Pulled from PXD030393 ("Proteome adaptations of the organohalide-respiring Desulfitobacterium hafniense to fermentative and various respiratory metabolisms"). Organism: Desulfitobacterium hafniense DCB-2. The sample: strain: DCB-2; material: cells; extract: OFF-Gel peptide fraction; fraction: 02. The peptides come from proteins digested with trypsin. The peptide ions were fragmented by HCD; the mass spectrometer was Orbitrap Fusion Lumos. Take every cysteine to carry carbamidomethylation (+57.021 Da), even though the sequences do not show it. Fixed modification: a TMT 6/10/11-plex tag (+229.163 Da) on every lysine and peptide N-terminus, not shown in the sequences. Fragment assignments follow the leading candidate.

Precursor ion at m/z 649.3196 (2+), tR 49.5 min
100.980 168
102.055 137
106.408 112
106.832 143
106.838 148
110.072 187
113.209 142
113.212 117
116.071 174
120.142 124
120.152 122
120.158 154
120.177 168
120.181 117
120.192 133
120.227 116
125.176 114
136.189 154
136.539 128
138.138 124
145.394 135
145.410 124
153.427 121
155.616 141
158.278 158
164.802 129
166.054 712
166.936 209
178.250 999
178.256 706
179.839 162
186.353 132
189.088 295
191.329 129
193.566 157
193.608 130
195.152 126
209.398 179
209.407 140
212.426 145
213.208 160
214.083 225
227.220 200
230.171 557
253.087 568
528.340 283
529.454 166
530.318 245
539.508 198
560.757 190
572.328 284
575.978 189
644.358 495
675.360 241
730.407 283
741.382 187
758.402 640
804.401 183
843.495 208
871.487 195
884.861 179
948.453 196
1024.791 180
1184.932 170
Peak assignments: y1 at 166.054, y2 at 253.087, b3 at 530.318, b4 at 644.358, b5 at 758.402, b6 at 871.487, y1-CH4SO at 102.055, y2-CH4SO at 189.088, b5-NH3 at 741.382, a5 at 730.407, a6 at 843.495, whole tag at 230.171
Candidates:
1. ATQNNISSSM(+15.99), near certain, 99%
Calculated monoisotopic mass: 1296.6183 Da
From protein: Outer membrane efflux protein (Dhaf_4479, B8FWI2)
Position in protein: 209-218
Taxon: Desulfitobacterium hafniense
Order taken from the database: A1-Q3